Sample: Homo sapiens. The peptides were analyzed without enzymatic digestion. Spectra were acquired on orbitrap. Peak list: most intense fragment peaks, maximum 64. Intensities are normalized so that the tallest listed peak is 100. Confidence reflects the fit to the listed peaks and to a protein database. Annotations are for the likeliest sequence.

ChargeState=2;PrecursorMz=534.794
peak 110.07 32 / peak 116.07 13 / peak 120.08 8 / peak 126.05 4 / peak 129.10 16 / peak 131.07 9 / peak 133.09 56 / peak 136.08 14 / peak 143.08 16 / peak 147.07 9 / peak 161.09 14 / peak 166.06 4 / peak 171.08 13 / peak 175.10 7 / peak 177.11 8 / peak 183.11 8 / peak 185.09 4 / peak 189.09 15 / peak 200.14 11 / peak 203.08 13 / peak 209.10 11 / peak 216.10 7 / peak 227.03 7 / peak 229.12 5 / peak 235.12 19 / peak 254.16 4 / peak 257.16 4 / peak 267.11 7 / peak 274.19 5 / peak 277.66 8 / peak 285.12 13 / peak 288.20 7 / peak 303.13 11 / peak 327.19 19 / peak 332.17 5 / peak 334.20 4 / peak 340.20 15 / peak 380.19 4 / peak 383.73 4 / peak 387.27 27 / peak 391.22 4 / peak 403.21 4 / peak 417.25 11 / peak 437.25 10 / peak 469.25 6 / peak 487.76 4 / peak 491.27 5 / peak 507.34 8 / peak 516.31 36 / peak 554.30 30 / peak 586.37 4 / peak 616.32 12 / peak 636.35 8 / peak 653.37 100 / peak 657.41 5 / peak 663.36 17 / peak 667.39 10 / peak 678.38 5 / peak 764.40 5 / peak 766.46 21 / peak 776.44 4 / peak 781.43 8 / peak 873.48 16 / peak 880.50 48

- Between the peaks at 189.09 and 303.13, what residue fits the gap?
  The gap comes to 114.04. The residue that fits is asparagine (N), residue mass 114.04.

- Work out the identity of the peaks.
  y2 = 274.19, y3 = 387.27, y4 = 516.31, y5 = 653.37, y5^2 = 327.19, y6 = 766.46, y6^2 = 383.73, y7 = 880.50, y8^2 = 491.27, b2 = 189.09, b3 = 303.13, y2-NH3 = 257.16, y5-NH3 = 636.35, b2-H2O = 171.08, b3-H2O = 285.12, a2 = 161.09, internal TN = 216.10, internal HE = 267.11, internal IHE = 380.19, immonium H = 110.07

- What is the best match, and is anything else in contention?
  STNIHELRV
Probability correct: 99%

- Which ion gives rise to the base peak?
  m/z: 653.37 | Ion: y5 | Description: the last 5 residues (HELRV), charge 1+

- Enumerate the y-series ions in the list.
  y2, y3, y4, y5, y6, y7 and y8.

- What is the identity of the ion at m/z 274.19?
  That's y2 at m/z 274.19, in other words the last 2 residues (RV), charge 1+.